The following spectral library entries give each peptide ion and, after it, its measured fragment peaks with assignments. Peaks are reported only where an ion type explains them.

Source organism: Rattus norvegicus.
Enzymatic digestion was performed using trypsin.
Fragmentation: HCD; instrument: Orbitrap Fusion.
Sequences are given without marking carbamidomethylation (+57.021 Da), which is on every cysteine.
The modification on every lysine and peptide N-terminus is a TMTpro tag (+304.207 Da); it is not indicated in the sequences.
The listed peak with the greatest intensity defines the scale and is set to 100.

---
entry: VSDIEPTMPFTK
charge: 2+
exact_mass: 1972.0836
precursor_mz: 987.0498
Mz: [305.2141, 376.2877, 404.2826, 451.3196, 491.3143, 552.3671, 606.3414, 691.4301, 699.4348, 719.4256, 778.4775, 796.4882, 820.4734, 848.4681, 927.5287, 945.5210, 1046.5687, 1107.6188, 1125.6294, 1149.6100, 1159.5966, 1177.6083, 1236.6660]
height: [36, 23, 52, 52, 9, 27, 84, 5, 7, 35, 5, 100, 9, 66, 14, 5, 19, 5, 35, 4, 7, 11, 4]
label: ["intact tag", "a1", "b1", "y1", "b2", "y2", "b3", "a4", "y3", "b4", "y4-H2O", "y4", "a5", "b5", "y5", "b6", "b7", "y7-H2O", "y7", "a8", "b8-H2O", "b8", "y8-H2O"]
How sure: 0.99

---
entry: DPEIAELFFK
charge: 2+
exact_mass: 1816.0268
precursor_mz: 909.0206
Mz: [199.1077, 227.1027, 305.2146, 314.1712, 340.1867, 411.2240, 420.2415, 451.3201, 540.2666, 598.3887, 618.3420, 646.3370, 653.3510, 731.4263, 745.4573, 759.4213, 830.4582, 858.5411, 931.5056, 959.5005, 987.5835, 1058.6211, 1072.5848, 1171.7056, 1219.6533, 1397.8013]
height: [2, 11, 12, 3, 10, 5, 100, 27, 8, 21, 4, 21, 4, 5, 18, 13, 10, 11, 2, 17, 6, 8, 10, 3, 6, 11]
label: ["internal-PE-CO", "internal-PE", "intact tag", "internal-EIA", "internal-PEI", "internal-PEIA", "b1", "y1", "internal-PEIAE", "y2", "a3", "b3", "internal-PEIAEL", "a4", "y3", "b4", "b5", "y4", "a6", "b6", "y5", "y6", "b7", "y7", "b8", "y9"]
How sure: 0.99

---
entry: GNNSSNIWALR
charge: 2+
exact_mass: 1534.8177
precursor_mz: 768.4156
Mz: [158.0924, 159.0917, 175.1190, 271.1763, 288.2031, 305.2145, 359.2402, 362.2357, 545.3190, 590.3217, 759.9032, 764.3826, 878.4282, 946.5099, 991.5126, 1174.5927]
height: [24, 37, 100, 17, 20, 66, 25, 17, 33, 18, 18, 19, 60, 19, 40, 16]
label: ["y1-NH3", "W immonium", "y1", "y2-NH3", "y2", "intact tag", "y3", "b1", "y4", "b3", "prec-NH3(2+)", "b5", "b6", "y8", "b7", "y10"]
How sure: 0.99